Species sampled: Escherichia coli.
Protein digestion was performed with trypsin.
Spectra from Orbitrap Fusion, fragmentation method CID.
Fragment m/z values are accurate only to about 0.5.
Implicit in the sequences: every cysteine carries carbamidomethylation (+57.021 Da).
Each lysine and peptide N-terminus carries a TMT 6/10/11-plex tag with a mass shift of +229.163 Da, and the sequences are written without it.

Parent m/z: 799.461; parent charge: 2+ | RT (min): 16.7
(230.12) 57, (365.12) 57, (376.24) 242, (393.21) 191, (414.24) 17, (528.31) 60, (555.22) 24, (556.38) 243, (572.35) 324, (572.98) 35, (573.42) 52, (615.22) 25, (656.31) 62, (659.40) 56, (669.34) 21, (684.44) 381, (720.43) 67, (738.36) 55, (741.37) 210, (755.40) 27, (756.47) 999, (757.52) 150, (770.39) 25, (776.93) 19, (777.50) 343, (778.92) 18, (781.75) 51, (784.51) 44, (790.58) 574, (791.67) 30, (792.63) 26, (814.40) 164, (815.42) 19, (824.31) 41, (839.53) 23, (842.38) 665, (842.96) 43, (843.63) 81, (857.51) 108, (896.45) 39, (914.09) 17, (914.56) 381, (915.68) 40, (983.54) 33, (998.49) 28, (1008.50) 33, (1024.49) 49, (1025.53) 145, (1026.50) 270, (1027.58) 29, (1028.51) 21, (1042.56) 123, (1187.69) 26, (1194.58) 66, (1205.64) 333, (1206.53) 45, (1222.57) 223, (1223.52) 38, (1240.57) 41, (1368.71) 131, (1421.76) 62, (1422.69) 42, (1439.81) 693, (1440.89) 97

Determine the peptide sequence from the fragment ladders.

The neutral mass is 1596.907 Da for the 2+ precursor at m/z 799.461.

y ions, from the C-terminus, starting at water plus a proton (19.018):
y1 376.24: +357.22 = K(+229.16)
y3 572.35: +196.11 = tentatively P + V, order unknown
y4 659.40: +87.05 = S
y5 756.47: +97.07 = P
y6 857.51: +101.04 = T
y7 914.56: +57.05 = G
y8 1042.56: +128.00 = Q
y9 1205.64: +163.08 = Y
Step from the last y ion to MH+: 392.27 = Y with the terminal +229.16

b ladder, starting at 1.007 for a proton, read from the N-terminus:
b1 393.21: +392.20 = Y with the terminal +229.16
b2 556.38: +163.17 = Y
b3 684.44: +128.06 = Q
b4 741.37: +56.93 = G
b5 842.38: +101.01 = T
b7 1026.50: +184.12 = tentatively A + L/I, or P + S, order unknown
b9 1222.57: +196.07 = tentatively P + V, order unknown
Delta mass, final b ion to full peptide (MH+ minus water): 357.33 = K(+229.16)

Partial sequence: YYQGTPS[196.07]K.

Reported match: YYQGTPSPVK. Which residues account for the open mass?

The gap of 196.07 is PV, calculated 196.121.
Calculated mass 1596.892 Da; observed 1596.907 Da.

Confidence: 0.99
Fragment ions: a1 = 365.12, y1 = 376.24, b1 = 393.21, a2 = 528.31, b2 = 556.38, y3 = 572.35, a3 = 656.31, y4 = 659.40, b3 = 684.44, y5-H2O = 738.36, b4 = 741.37, y5 = 756.47, y5 isotope = 757.52, p-H2O++ = 790.58, a5 = 814.40, b5-H2O = 824.31, y6-H2O = 839.53, b5 = 842.38, y6 = 857.51, y7-H2O = 896.45, y7 = 914.56, y7 isotope = 915.68, a7 = 998.49, b7-H2O = 1008.50, y8-H2O = 1024.49, y8-NH3 = 1025.53, b7 = 1026.50, b7 isotope = 1027.58, y8 = 1042.56, y9-H2O = 1187.69, a9 = 1194.58, y9 = 1205.64, y9 isotope = 1206.53, b9 = 1222.57, b9 isotope = 1223.52